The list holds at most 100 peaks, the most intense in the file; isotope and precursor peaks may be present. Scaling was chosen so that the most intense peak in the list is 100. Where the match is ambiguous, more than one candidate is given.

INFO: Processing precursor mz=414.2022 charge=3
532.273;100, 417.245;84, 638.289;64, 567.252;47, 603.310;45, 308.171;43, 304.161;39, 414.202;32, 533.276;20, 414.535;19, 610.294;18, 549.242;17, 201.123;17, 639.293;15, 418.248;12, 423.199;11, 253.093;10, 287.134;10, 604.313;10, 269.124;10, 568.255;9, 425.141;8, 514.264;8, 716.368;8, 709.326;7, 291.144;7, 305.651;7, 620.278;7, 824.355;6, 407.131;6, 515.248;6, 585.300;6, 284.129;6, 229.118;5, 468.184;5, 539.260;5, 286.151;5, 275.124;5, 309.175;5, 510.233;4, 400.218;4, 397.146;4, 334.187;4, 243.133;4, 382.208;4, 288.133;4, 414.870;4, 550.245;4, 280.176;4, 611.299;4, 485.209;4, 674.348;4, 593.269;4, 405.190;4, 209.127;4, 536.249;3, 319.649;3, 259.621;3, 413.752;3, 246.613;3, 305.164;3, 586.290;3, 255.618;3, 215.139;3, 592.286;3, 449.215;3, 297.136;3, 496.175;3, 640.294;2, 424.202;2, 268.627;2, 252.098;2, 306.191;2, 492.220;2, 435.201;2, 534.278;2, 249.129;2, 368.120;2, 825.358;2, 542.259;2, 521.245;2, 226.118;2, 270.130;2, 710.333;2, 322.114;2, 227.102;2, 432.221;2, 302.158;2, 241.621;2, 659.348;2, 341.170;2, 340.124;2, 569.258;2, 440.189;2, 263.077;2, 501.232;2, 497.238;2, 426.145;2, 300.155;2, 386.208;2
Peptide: K(+42.01)HDSGAADLER
Assignment confidence: 99%
Mods: acetylation on K1
Formula: C50H81N17O20
Calculated monoisotopic mass: 1239.5844 Da
Cleavages seen: 8 of 10
Source protein: Huntingtin-interacting protein K (HYPK, Q9NX55)
Species: Homo sapiens
Stretches of unproven order: K1-H2, E10-R11
Interpreted peaks:
internal DL-CO	201.12
y3^2	209.13
internal LE-CO	215.14
internal DL	229.12
internal LE	243.13
b4-H2O^2	246.61
internal HD	253.09
b4^2	255.62
b5-H2O^2	275.12
a2	280.18
b5^2	284.13
y2-H2O	286.15
y2-NH3	287.13
b2-NH3	291.14
internal ADL	300.16
y5^2	302.16
y2	304.16
y2 M+1	305.16
b2	308.17
b2 M+1	309.18
b6^2	319.65
internal HDS-H2O	322.11
internal HDS	340.12
internal HDSG	397.15
y3-NH3	400.22
b3-H2O	405.19
precursor^3	414.20
precursor^3 M+1	414.54
precursor^3 M+2	414.87
y3	417.25
y3 M+1	418.25
b3	423.20
b3 M+1	424.20
b4-H2O	492.22
b4	510.23
y4-H2O	514.26
y4-NH3	515.25
y4	532.27
y4 M+1	533.28
y4 M+2	534.28
a5	539.26
b5-H2O	549.24
b5-H2O M+1	550.25
b5	567.25
b5 M+1	568.26
b5 M+2	569.26
y5-H2O	585.30
y5	603.31
y5 M+1	604.31
a6	610.29
a6 M+1	611.30
b6-H2O	620.28
b6	638.29
b6 M+1	639.29
b6 M+2	640.29
y6	674.35
b7	709.33
b7 M+1	710.33
b8	824.36
b8 M+1	825.36

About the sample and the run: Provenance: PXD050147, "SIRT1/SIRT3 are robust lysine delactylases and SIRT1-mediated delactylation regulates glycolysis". Species: Homo sapiens. Recorded for this sample: strain: HepG2; material: cells; health: hepatoblastoma; genotype: wild type; extract: lysine acetylation peptide enrichment (pan anti-Kac). Peptides were generated by digestion with trypsin. Instrument: Q Exactive HF; fragmentation: HCD.